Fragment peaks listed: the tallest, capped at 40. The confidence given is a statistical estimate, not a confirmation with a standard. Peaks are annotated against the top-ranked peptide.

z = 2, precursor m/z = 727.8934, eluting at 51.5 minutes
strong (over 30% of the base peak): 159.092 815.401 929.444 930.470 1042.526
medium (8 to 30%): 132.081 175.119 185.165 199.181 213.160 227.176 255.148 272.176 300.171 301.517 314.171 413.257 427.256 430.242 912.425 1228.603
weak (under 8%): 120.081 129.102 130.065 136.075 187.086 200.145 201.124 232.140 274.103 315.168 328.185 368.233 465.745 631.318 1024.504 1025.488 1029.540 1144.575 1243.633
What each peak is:
y1	175.119
y2	232.140
y4	430.242
y6	631.318
y8	815.401
y9	929.444
y10	1042.526
y11	1228.603
b2	227.176
b3	413.257
y9-NH3	912.425
y10-H2O	1024.504
y10-NH3	1025.488
a2	199.181
int LW-CO	272.176
int LW	300.171
int LNS	315.168
Imm-W	159.092
Sequences that fit:
- LLWLNSPSNPTGR: confident
Mods: none
Molecular formula: C65H103N19O19
Calculated monoisotopic mass: 1453.7678 Da
Share of listed intensity explained: 64%
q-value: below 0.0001
Protein match: Succinyldiaminopimelate transaminase (dapC, A0ABY6IBH6)
Protein positions: 152-164
Order not fixed by the main ion series: S6-P7, S8-N9, P10-T11

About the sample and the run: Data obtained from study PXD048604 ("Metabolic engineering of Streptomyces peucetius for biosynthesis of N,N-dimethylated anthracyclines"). Material from Streptomyces peucetius subsp. caesius was analysed. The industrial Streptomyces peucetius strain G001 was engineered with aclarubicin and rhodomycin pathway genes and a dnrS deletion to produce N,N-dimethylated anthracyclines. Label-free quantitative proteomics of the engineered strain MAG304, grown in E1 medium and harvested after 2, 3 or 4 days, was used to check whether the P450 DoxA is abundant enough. Peptides were produced with trypsin as the protease. The measurements used Q Exactive HF as the mass spectrometer and HCD for fragmentation.